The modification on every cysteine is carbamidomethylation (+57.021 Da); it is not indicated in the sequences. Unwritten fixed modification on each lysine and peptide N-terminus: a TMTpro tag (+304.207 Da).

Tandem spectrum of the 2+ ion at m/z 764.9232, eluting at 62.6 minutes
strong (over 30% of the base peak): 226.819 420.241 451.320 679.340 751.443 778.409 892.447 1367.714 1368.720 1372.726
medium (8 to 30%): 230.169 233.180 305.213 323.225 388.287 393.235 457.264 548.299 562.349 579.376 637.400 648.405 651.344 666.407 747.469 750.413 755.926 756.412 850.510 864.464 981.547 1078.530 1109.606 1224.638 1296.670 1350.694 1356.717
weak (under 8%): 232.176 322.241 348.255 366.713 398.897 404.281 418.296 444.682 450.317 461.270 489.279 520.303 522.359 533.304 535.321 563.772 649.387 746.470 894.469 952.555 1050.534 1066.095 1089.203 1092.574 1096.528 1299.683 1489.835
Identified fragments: y1 (451.320); y2 (637.400); y3 (751.443); y4 (850.510); y5 (981.547); y6 (1109.606); b1 (420.241); b2 (548.299); b3 (679.340); b4 (778.409); b5 (892.447); b6 (1078.530); y6-NH3 (1092.574); a2 (520.303); a3 (651.344); a4 (750.413); a6 (1050.534); precursor-H2O 2+ (755.926); precursor-NH3 2+ (756.412); tag ion (305.213)
Best candidate: DQMVNWK [99%]
Molecular formula: C56[13C]14H111N13[15N]4O18S; Theoretical neutral mass: 1527.8365 Da; Share of listed intensity explained: 45%; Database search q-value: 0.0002; Source protein: Amine oxidase, flavin-containing (Bd2540, Q6MK71); Position in protein: 441-447; Organism: Bdellovibrio bacteriovorus; Neutral mass: 1527.832 Da; Stretches of unproven order: none

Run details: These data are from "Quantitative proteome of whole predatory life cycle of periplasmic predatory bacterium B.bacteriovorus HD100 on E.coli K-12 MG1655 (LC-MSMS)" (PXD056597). Biological source: Bdellovibrio bacteriovorus HD100. Conditions of this sample: strain: HD100 and K-12 MG1655; material: cell pellet; genotype: wild type; medium: Ca/HEPES buffer. The proteins underwent trypsin digestion. For these measurements the instrument was Orbitrap Fusion Lumos.